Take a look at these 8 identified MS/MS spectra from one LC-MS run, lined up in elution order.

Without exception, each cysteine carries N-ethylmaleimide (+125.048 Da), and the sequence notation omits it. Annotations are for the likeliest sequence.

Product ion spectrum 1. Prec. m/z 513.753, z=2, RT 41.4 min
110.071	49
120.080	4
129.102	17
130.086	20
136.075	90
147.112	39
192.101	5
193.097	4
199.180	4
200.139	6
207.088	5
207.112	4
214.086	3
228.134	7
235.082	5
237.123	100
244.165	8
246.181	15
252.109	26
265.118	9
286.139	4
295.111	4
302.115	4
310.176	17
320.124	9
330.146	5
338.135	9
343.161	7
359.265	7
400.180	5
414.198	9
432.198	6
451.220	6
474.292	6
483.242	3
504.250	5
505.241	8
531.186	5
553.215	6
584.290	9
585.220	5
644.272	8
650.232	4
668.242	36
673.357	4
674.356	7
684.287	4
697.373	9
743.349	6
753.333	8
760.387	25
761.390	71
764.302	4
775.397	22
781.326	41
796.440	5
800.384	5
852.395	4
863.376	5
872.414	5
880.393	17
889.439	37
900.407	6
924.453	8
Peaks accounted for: 147.112 y1, 246.181 y2, 359.265 y3, 474.292 y4, 775.397 y6, 889.439 y7, 252.109 b2, 553.215 b4, 668.242 b5, 781.326 b6, 880.393 b7, 129.102 y1-H2O, 130.086 y1-NH3, 872.414 y7-NH3, 235.082 b2-NH3, 650.232 b5-H2O, 764.302 b6-NH3, 753.333 a6, 852.395 a7, 505.241 p-NH3(2+), 531.186 int NWDD, 110.071 imm(H)
Candidates: {"HNWDDIVK": "confident, 99%"}

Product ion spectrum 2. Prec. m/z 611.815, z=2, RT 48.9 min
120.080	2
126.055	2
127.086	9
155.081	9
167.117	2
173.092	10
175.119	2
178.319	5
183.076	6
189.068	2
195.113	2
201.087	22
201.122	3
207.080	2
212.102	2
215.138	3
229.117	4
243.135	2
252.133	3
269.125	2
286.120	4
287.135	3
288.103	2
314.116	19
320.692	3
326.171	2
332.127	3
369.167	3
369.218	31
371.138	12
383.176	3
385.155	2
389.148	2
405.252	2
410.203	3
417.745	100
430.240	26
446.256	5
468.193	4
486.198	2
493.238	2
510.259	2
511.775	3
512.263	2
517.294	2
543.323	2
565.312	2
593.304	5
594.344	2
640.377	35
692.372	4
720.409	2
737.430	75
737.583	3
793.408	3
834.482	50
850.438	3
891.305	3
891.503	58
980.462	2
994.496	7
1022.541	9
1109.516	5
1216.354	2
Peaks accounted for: 175.119 y1, 430.240 y4, 543.323 y5, 640.377 y6, 320.692 y6(2+), 737.430 y7, 369.218 y7(2+), 834.482 y8, 417.745 y8(2+), 891.503 y9, 446.256 y9(2+), 1022.541 y10, 511.775 y10(2+), 201.087 b2, 332.127 b3, 389.148 b4, 486.198 b5, 720.409 y7-NH3, 183.076 b2-H2O, 314.116 b3-H2O, 371.138 b4-H2O, 468.193 b5-H2O, 173.092 a2, 127.086 int GP-CO, 155.081 int GP, 167.117 int PP-CO, 189.068 int MG, 195.113 int PP, 252.133 int GPP, 286.120 int MGP, 383.176 int MGPP
Candidates: {"EAMGPPPLPSAR": "confident, 99%"}
Likely interfering peptide: LDGSGTFQLER [z=2] - 229.117 b2, 692.372 y5, 850.438 y7, 994.496 y9, 1109.516 y10

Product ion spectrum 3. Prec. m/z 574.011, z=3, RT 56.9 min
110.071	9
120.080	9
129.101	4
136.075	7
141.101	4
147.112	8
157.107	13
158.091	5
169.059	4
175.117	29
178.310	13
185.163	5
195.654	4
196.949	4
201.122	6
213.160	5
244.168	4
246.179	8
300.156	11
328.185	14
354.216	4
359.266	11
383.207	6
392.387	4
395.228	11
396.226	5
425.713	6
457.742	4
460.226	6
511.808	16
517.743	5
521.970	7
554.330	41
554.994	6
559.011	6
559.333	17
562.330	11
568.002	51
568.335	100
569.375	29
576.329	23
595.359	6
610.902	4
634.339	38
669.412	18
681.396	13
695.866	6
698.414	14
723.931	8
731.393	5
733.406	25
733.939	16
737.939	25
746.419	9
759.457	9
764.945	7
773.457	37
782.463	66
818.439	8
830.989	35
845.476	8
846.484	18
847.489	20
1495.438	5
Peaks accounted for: 175.117 y1, 569.375 y5, 698.414 y6, 669.412 y12(2+), 733.939 y13(2+), 782.463 y14(2+), 383.207 b3, 595.359 b5, 511.808 b9(2+), 576.329 b10(2+), 681.396 b12(2+), 737.939 b13(2+), 773.457 b14(2+), 157.107 y1-H2O, 158.091 y1-NH3, 554.330 y10-H2O(2+), 764.945 b14-NH3(2+), 568.002 p-H2O(3+), 568.335 p-NH3(3+), 185.163 int VL-CO, 213.160 int VL
Candidates: {"RPEVLGTLREPLLAR": "confident, 99%"}

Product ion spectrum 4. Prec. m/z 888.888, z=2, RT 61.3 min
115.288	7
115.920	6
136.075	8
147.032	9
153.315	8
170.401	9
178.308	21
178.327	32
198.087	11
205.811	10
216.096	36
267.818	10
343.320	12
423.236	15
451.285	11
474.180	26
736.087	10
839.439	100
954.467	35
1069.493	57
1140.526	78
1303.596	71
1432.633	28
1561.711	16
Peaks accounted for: 423.236 y3, 839.439 y7, 954.467 y8, 1069.493 y9, 1140.526 y10, 1303.596 y11, 1432.633 y12, 216.096 b2, 474.180 b4, 198.087 b2-H2O, 136.075 imm(Y)
Candidates: {"NTEEYADDPFTATFR": "confident, 99%"}

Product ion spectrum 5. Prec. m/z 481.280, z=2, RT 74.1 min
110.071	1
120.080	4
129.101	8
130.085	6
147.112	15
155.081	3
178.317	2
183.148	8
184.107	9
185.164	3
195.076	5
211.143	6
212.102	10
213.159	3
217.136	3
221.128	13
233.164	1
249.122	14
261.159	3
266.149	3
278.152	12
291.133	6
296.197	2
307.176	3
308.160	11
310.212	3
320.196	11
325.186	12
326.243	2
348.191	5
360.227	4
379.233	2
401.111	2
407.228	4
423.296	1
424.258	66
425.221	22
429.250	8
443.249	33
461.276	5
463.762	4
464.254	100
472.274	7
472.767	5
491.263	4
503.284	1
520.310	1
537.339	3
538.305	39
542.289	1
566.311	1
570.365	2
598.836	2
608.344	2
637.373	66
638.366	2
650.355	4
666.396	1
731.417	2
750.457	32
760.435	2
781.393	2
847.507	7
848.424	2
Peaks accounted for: 147.112 y1, 278.152 y2, 425.221 y3, 538.305 y4, 637.373 y5, 750.457 y6, 847.507 y7, 212.102 b2, 325.186 b3, 424.258 b4, 537.339 b5, 129.101 y1-H2O, 130.085 y1-NH3, 195.076 b2-NH3, 307.176 b3-H2O, 308.160 b3-NH3, 407.228 b4-NH3, 520.310 b5-NH3, 666.396 b6-H2O, 184.107 a2, 472.274 p-H2O(2+), 472.767 p-NH3(2+), 183.148 int PL-CO, 185.164 int LV-CO, 211.143 int PL, 213.159 int LV, 233.164 int LF-CO, 261.159 int LF, 310.212 int PLV, 326.243 int LVL, 360.227 int VLF, 423.296 int PLVL, 570.365 int PLVLF, 120.080 imm(F)
Candidates: {"NPLVLFMK": "confident, 99%"}

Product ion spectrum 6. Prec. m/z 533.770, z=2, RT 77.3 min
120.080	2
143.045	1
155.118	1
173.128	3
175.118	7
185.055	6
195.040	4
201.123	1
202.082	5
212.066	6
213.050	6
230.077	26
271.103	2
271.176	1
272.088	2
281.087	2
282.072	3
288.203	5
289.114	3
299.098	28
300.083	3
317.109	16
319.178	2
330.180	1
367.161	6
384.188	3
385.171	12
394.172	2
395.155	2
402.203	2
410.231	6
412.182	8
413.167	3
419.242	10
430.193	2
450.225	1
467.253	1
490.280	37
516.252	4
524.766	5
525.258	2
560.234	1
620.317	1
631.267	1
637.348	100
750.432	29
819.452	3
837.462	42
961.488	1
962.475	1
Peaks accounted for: 175.118 y1, 288.203 y2, 419.242 y3, 490.280 y4, 637.348 y5, 319.178 y5(2+), 750.432 y6, 837.462 y7, 230.077 b2, 317.109 b3, 430.193 b4, 271.176 y2-NH3, 620.317 y5-NH3, 819.452 y7-H2O, 410.231 y7-H2O(2+), 467.253 y8-H2O(2+), 212.066 b2-H2O, 213.050 b2-NH3, 299.098 b3-H2O, 300.083 b3-NH3, 412.182 b4-H2O, 413.167 b4-NH3, 560.234 b5-NH3, 631.267 b6-NH3, 202.082 a2, 289.114 a3, 524.766 p-H2O(2+), 525.258 p-NH3(2+), 173.128 int SL-CO, 201.123 int SL, 120.080 imm(F)
Candidates: {"DNSLFAMIR": "confident, 99%"}

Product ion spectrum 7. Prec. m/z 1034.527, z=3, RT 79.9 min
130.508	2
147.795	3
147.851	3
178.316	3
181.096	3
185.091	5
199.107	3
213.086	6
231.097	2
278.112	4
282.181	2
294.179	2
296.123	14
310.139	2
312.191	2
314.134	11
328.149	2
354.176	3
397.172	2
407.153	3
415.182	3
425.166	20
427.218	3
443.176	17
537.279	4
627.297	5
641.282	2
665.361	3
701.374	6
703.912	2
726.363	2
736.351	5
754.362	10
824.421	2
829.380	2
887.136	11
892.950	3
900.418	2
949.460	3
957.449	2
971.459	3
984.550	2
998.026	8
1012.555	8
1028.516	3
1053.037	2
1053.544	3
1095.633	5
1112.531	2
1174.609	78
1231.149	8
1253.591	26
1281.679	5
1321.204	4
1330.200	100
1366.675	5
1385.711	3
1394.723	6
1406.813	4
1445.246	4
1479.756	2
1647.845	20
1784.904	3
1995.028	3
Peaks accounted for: 537.279 y5, 829.380 y7, 900.418 y8, 971.459 y9, 1253.591 y12, 627.297 y12(2+), 1366.675 y13, 1479.756 y14, 1647.845 y16, 824.421 y16(2+), 1784.904 y17, 892.950 y17(2+), 1995.028 y19, 998.026 y19(2+), 1174.609 y22(2+), 1231.149 y23(2+), 1281.679 y24(2+), 1330.200 y25(2+), 1394.723 y26(2+), 1445.246 y27(2+), 213.086 b2, 314.134 b3, 443.176 b4, 641.282 b6, 754.362 b7, 1053.037 y20-H2O(2+), 1053.544 y20-NH3(2+), 1321.204 y25-H2O(2+), 1385.711 y26-H2O(2+), 296.123 b3-H2O, 425.166 b4-H2O, 736.351 b7-H2O, 185.091 a2, 415.182 a4, 726.363 a7, 1028.516 p-H2O(3+), 181.096 int PT-H2O, 199.107 int PT, 231.097 int TE, 282.181 int PAL, 294.179 int PTL-H2O, 310.139 int PTE-H2O, 312.191 int PTL, 328.149 int PTE, 354.176 int PQQ, 665.361 int PTLPQQ, 701.374 int PQQPLH
Candidates: {"DPTEPTLPQQPLHPALLPNAAAYEGFTGR": "confident, 99%"}

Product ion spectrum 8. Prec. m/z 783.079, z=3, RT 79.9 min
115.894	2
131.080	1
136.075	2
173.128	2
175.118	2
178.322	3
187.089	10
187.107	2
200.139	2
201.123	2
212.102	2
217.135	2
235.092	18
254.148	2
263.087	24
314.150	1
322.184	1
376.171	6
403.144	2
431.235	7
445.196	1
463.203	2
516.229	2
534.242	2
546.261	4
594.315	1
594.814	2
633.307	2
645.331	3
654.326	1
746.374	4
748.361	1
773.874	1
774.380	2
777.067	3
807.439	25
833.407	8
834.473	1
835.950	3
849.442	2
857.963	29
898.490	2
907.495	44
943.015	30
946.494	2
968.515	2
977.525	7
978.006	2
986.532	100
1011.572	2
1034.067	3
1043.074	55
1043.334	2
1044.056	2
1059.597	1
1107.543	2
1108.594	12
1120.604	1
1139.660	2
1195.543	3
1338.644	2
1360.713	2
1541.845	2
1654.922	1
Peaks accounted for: 175.118 y1, 431.235 y4, 546.261 y5, 645.331 y6, 746.374 y7, 833.407 y8, 946.494 y9, 1360.713 y13, 807.439 y15(2+), 857.963 y16(2+), 907.495 y17(2+), 943.015 y18(2+), 986.532 y19(2+), 1043.074 y20(2+), 1108.594 y21(2+), 263.087 b2, 376.171 b3, 463.203 b4, 534.242 b5, 633.307 b6, 849.442 y16-NH3(2+), 898.490 y17-H2O(2+), 977.525 y19-H2O(2+), 1034.067 y20-H2O(2+), 445.196 b4-H2O, 516.229 b5-H2O, 235.092 a2, 777.067 p-H2O(3+), 173.128 int IS-CO, 201.123 int IS
Candidates: {"MMISAVTPRPIGFLSTVDAQGR": "confident, 99%"}

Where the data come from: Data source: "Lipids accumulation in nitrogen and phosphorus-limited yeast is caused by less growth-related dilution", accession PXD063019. The study's record names Yarrowia lipolytica and Rhodotorula toruloides. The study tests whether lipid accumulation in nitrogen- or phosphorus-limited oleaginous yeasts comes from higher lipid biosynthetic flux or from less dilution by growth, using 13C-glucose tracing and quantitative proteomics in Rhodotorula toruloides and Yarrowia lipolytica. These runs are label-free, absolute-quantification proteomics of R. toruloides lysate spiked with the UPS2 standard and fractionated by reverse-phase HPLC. Recorded for this sample: strain: IFO0880; material: cells; method: label-free data-dependent acquisition, Orbitrap Fusion Lumos. The sample was digested using trypsin. MS2 fragmentation method: HCD.